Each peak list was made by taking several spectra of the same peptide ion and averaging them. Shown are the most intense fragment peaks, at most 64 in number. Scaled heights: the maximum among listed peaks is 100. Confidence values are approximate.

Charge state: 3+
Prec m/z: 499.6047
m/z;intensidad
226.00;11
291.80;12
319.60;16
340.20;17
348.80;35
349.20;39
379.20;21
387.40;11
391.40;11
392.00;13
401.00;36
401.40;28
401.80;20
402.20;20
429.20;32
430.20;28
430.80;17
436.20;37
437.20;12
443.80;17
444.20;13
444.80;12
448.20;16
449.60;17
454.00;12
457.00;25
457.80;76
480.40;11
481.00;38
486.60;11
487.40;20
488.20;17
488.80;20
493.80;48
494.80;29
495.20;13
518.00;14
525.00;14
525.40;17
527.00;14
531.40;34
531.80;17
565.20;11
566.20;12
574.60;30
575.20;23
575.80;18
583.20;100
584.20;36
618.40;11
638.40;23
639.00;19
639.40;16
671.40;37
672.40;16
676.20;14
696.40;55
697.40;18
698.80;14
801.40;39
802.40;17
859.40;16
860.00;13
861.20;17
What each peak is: 319.60: b6++; 348.80: y6++; 349.20: y3; 401.00: b7++; 436.20: y4; 457.80: b8++; 493.80: precursor-H2O+++; 531.40: b9++; 583.20: y5; 584.20: y5 iso1; 618.40: b11++ or y11-H2O++; 638.40: b6; 696.40: y6; 697.40: y6 iso1; 801.40: b7; 802.40: b7 iso1; 859.40: y7
Ranking:
1) DKPLALYIFSSDK (firm, 99%)
PTMs: none | Matched intensity: 43% | Bond coverage: 5 of 12 | Order not fixed by the main ion series: D1-L6, S11-K13

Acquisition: Species sampled: Danio rerio. Method used for fragmentation: CID. Expect fragment mass errors of up to 0.5 m/z.